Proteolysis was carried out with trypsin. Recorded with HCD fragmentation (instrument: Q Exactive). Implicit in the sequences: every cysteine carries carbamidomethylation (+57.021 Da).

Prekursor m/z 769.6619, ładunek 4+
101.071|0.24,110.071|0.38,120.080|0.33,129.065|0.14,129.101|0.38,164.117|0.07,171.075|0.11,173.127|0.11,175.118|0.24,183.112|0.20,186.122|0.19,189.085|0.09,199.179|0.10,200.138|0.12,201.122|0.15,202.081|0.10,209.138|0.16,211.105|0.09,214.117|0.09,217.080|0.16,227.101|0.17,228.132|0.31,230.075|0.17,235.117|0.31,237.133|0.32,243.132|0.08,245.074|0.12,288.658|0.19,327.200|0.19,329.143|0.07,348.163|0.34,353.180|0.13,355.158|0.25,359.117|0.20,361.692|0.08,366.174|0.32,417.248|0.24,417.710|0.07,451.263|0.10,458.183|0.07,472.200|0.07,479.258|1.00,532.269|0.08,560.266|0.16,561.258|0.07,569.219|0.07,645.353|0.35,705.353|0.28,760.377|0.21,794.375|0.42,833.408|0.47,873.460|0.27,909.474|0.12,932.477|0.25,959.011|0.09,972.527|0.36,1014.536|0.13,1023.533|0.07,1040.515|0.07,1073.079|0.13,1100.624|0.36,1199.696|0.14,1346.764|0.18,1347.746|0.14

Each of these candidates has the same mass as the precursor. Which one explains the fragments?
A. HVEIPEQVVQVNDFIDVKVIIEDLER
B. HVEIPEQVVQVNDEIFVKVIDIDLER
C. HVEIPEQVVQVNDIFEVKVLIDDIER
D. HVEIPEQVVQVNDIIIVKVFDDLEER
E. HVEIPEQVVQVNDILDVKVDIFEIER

Answer: B

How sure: secure, 99%
Fragment ions:
101.071: immonium Q
110.071: immonium H
120.080: immonium F
175.118: y(1)
186.122: int. VN-CO
200.138: int. QV-CO
202.081: int. ND-CO
209.138: a(2)
214.117: int. VN
217.080: int. DE-CO
227.101: int. PE
228.132: int. QV
230.075: int. ND
237.133: b(2)
243.132: int. EI
245.074: int. DE
288.658: b(5)^2+
327.200: int. QVV
329.143: int. VND
348.163: b(3)-H2O
353.180: b(6)^2+
355.158: int. PEQ
359.117: int. NDE
366.174: b(3)
417.248: y(3)
451.263: a(4)
458.183: int. VNDE
472.200: int. NDEI
479.258: b(4)
532.269: y(4)
645.353: y(5)
705.353: b(6)
760.377: y(6)
833.408: b(7)
873.460: y(7)
909.474: y(15)^2+
932.477: b(8)
959.011: y(16)^2+
972.527: y(8)
1100.624: y(9)
1199.696: y(10)
1346.764: y(11)